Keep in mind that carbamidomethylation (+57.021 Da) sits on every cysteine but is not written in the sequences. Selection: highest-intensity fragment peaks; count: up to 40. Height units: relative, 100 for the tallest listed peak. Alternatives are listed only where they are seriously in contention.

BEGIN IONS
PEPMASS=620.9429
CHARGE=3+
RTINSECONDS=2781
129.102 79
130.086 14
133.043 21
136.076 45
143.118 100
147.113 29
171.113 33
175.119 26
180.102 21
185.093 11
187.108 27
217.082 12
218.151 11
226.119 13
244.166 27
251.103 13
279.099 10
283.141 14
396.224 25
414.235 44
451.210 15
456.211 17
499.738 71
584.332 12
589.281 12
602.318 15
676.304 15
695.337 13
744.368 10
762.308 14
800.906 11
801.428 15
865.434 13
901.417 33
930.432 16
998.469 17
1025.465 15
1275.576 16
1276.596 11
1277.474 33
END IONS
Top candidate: AVGDKLPECEADDGCPK
Confidence: 90%
Molecular formula: C75H121N21O30S2
Mass error: +2.1 ppm
Explained intensity: 41%
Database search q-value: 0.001
Protein: Haptoglobin (HP, P00738)
Neutral mass: 1859.807 Da
Order not fixed by the main ion series: A1-V2, G3-L6, P7-E10, A11-C15
Matched peaks: 147.113 -> y1 | 244.166 -> y2 | 762.308 -> y7 | 1277.474 -> y11 | 171.113 -> b2 | 129.102 -> y1-H2O | 130.086 -> y1-NH3 | 143.118 -> a2 | 414.235 -> internal GDKL | 133.043 -> immonium C(cam)

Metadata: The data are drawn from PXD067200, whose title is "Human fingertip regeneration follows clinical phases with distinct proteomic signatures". The sample was sourced from Homo sapiens. Digested with trypsin. Acquired on Q Exactive HF.